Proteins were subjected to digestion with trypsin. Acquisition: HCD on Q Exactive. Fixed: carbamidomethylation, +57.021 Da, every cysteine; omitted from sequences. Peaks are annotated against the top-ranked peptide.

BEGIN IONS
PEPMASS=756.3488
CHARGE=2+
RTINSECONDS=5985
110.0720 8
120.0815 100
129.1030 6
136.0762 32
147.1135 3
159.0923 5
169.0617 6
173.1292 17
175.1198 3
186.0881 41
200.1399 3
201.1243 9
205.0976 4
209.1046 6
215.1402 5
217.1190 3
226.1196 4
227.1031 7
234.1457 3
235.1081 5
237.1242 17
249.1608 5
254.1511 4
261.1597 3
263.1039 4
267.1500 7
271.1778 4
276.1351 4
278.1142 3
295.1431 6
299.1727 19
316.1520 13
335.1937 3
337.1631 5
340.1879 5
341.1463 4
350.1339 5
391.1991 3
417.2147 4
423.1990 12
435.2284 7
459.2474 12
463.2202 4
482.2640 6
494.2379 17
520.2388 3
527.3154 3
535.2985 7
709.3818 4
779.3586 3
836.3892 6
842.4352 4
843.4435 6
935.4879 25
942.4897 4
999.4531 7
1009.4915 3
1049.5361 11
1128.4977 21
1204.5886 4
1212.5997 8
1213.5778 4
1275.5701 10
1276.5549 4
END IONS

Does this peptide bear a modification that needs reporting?
No, there is none to report.

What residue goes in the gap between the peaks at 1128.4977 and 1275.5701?
Measured gap 147.0724 versus residue mass 147.0684: a match to phenylalanine (F).

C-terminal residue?
It is alanine (A).

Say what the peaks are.
y2 +FA (237.12), b2 +AH (209.10), b3 +Q (337.16), b5 +VV (535.30), b7 +ED (779.36), b8 +G (836.39), b9 +Y (999.45), b10 +E (1128.50), b11 +F (1275.57), internal GYE (350.13), imm(H) (110.07), imm(F) (120.08), imm(Y) (136.08)

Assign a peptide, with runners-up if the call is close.
* AHQVVEDGYEFFA 99%

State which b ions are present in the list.
b2, b3, b5, b7, b8, b9, b10 and b11.

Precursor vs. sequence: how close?
The theoretical m/z is 756.3437, which gives an error of +6.7 ppm.

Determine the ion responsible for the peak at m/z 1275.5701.
m/z 1275.5701 is due to b11, that is, the first 11 residues (AHQVVEDGYEF), charge 1+.